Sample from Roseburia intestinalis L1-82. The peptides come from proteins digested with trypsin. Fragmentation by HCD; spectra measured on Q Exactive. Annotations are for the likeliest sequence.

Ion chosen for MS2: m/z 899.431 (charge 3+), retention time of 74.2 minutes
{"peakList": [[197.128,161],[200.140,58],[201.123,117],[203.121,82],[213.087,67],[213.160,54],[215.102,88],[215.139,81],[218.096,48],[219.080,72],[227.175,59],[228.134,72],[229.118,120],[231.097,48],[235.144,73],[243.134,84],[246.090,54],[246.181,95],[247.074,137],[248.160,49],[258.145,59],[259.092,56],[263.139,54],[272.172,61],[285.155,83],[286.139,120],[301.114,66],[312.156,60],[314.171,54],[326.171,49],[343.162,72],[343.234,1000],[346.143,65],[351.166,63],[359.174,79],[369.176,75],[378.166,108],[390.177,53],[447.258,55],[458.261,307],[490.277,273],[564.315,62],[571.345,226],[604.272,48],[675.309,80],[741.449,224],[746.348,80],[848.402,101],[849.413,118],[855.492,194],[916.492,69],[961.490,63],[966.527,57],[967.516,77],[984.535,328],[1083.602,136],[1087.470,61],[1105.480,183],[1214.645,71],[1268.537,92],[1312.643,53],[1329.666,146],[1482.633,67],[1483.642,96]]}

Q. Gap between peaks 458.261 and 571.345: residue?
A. A difference of 113.084 is observed; it matches leucine or isoleucine (L/I), residue mass 113.084.

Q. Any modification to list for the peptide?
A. Negative.

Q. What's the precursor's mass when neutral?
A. 2695.271 Da = 3 × (m/z − 1.00728).

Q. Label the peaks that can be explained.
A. y2 +VK = 246.181, y3 +P = 343.234, y4 +D = 458.261, y5 +L = 571.345, y7 +GI = 741.449, y8 +N = 855.492, y9 +E = 984.535, y10 +V = 1083.602, y11 +M = 1214.645, y12 +D = 1329.666, b3 +DGI = 286.139, b4 +G = 343.162, b6 +FN = 604.272, b7 +A = 675.309, b8 +A = 746.348, b11 +TEE = 1105.480, b12 +Y = 1268.537, b14 +VD = 1482.633, y9-H2O = 966.527, y9-NH3 = 967.516, y12-NH3 = 1312.643, b11-H2O = 1087.470, a3 = 258.145, int. PV = 197.128, int. VE-CO = 201.123, int. DP = 213.087, int. VD = 215.102, int. DM-CO = 219.080, int. IL = 227.175, int. GIG = 228.134, int. VE = 229.118, int. TE = 231.097, int. YV-CO = 235.144, int. DM = 247.074, int. EE = 259.092, int. YV = 263.139, int. NGI = 285.155, int. ENG = 301.114, int. DPV = 312.156, int. LDP = 326.171, int. VDM = 346.143, int. YVD = 378.166, int. GFNA = 390.177, b14 13C = 1483.642

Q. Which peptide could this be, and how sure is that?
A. DGIGFNAATEEYVDMVENGILDPVK
Match confidence: almost certain, 99%